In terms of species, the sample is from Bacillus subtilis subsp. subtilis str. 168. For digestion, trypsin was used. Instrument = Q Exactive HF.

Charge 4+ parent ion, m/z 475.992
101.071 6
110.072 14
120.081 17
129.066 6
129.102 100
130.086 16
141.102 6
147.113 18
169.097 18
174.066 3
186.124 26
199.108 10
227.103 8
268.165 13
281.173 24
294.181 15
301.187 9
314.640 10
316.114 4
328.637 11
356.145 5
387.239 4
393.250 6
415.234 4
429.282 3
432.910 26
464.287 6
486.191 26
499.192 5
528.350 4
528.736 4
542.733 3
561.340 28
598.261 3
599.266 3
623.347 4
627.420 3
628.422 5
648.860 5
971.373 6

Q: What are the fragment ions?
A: int. AG-CO (101.071); imm. H (110.072); imm. F (120.081); int. AG (129.066); y1-H2O (129.102); y1-NH3 (130.086); int. PA-CO (141.102); y1 (147.113); int. PA (169.097); int. GK (186.124); a2 (199.108); b2 (227.103); int. PAV (268.165); y5++ (281.173); y2 (294.181); int. AED (316.114); b5++ (328.637); b3 (356.145); y3 (393.250); int. PAVF (415.234); y4 (464.287); b8++ (486.191); b9++ (542.733); y5 (561.340); y12++ (623.347); b8 (971.373)

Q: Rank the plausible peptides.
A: PEEYHAEDLAGKPAVFK (99%)

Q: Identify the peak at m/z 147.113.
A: At m/z 147.113: y1, corresponding to the last residue (K), charge 1+.

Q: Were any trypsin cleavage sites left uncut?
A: No site was missed.

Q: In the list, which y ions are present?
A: y1, y2, y3, y4, y5 and y12.